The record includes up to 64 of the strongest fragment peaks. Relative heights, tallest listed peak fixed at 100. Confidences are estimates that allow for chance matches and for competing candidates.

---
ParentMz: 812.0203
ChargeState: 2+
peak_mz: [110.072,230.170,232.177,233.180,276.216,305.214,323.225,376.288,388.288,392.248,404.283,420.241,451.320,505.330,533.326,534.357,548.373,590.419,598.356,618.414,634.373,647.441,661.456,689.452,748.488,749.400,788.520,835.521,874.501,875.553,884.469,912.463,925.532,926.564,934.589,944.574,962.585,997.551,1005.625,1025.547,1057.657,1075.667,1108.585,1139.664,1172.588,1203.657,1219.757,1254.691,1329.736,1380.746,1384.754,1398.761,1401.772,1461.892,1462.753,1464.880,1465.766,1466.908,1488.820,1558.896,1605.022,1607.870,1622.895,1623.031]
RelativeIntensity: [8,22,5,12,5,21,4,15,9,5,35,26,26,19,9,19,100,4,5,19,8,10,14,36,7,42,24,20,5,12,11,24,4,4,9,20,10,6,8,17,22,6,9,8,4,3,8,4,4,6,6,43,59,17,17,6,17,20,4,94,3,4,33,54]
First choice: (tmtpro)-VTLAVSSLPK(tmtpro) (prob. 99%)
Modified residues: a TMTpro tag on the N-terminus and a TMTpro tag on K10
Formula: C62[13C]14H133N13[15N]4O20
Mass error: -0.2 ppm
Share of listed intensity explained: 44%
Bond coverage: 9 of 9
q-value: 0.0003
Residues the ladder does not order: none
Peak labels:
m/z 305.21: tag ion
m/z 376.29: a1
m/z 404.28: b1
m/z 451.32: y1
m/z 505.33: b2
m/z 548.37: y2
m/z 590.42: a3
m/z 618.41: b3
m/z 661.46: y3
m/z 689.45: b4
m/z 748.49: y4
m/z 788.52: b5
m/z 835.52: y5
m/z 875.55: b6
m/z 934.59: y6
m/z 944.57: b7-H2O
m/z 962.59: b7
m/z 1005.63: y7
m/z 1057.66: b8-H2O
m/z 1075.67: b8
m/z 1219.76: y9
m/z 1623.03: precursor

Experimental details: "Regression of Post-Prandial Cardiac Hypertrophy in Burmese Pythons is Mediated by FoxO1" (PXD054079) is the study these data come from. The analysed material came from Python bivittatus. Experimental condition: material: heart ventricle tissue; mixed: pooled feeding timepoints (TMT multiplex). Proteolytic enzyme: trypsin. The mass spectrometer was Q Exactive HF-X. Peaks come from MaxQuant's processed lists, in which most multiply charged fragments are given as 1+.